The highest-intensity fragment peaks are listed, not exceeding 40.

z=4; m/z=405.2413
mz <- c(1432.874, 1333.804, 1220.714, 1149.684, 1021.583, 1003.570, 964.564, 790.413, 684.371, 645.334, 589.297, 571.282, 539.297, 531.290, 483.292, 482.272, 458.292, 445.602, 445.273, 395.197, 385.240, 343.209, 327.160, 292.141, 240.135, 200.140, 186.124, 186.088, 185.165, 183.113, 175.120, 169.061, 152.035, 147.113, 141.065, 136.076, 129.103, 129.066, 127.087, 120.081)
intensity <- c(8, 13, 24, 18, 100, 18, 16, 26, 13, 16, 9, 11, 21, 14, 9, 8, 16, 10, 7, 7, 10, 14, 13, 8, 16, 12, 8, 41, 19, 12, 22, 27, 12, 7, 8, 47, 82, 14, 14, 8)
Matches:
#1 GQVLAKPGSIKPH[Carbamidomethyl]TK | weak
#2 GQVLAKPGSIK[Carbamidomethyl]PHTK | very weak
Positional isomers that this scan does not fully resolve.
Peak identities for the first candidate: 147.113 -> y1; 539.297 -> y4; 1021.583 -> y9; 1149.684 -> y10; 1220.714 -> y11; 1333.804 -> y12; 445.273 -> y12^3+; 1432.874 -> y13; 186.088 -> b2; 129.103 -> y1-H2O; 1003.570 -> y9-H2O; 169.061 -> b2-NH3; 483.292 -> internal PGSIK

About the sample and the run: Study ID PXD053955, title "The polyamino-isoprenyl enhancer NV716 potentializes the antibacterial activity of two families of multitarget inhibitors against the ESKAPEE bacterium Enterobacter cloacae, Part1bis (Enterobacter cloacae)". Species of origin: Enterobacter cloacae. Sample details: strain: ATCC 23355; material: cell lysate; extract: streptavidin enrichment of click-labelled proteins. The peptides result from digestion with trypsin. Instrument for these spectra: Q Exactive Plus. Fragment peaks have been charge-reduced to 1+ wherever their charge could be determined.